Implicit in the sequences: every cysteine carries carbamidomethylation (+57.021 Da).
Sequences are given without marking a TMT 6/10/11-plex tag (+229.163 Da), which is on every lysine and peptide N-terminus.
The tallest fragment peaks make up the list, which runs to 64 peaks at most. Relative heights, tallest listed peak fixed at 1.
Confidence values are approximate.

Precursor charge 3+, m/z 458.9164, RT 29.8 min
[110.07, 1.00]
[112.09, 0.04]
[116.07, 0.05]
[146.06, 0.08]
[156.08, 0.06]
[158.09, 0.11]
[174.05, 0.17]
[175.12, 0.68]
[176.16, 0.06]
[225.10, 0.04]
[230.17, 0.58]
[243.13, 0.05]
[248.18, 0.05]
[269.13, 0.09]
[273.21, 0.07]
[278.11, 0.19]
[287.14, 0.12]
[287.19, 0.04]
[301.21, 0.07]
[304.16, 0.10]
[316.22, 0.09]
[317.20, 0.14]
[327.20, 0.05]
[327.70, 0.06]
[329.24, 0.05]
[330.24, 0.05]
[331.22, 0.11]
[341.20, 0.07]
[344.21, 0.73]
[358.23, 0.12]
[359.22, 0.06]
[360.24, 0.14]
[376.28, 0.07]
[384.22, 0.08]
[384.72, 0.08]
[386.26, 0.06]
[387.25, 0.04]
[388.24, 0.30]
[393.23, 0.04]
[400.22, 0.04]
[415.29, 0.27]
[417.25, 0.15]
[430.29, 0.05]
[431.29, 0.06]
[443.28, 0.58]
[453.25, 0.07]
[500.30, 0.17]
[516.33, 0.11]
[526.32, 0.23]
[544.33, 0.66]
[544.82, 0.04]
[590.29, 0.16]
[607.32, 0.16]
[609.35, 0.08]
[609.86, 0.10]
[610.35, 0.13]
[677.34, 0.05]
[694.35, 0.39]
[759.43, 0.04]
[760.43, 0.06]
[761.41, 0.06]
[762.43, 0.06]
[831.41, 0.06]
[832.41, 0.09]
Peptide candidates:
1) NVTHSW[Trp->Kynurenin]IER (0.90)
Theoretical neutral mass: 1373.7255 Da | Precursor mass error: +1.4 ppm | Matched intensity: 67% | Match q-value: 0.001 | Order not shown by the fragments: none
Peak assignments: imm H (110.07), imm R-NH3 (112.09), y1-NH3 (158.09), y1 (175.12), internal-HS (225.10), whole tag (230.17), internal-IE (243.13), internal-SW[Trp->Kynurenin] (278.11), y2-NH3 (287.14), y2 (304.16), a1 (316.22), b4++ (341.20), b1 (344.21), y3-NH3 (400.22), a2 (415.29), y3 (417.25), b2 (443.28), a3 (516.33), b3-H2O (526.32), b3 (544.33), y4-NH3 (590.29), y4 (607.32), y5 (694.35), y6 (831.41)

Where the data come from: The study covers Homo sapiens and Mus musculus. The sample: method: TMT isobaric labelling, high pH reversed-phase fractionation, nanoLC-MS/MS DDA; fraction: fraction 10. enzyme=trypsin. Frag. method: HCD.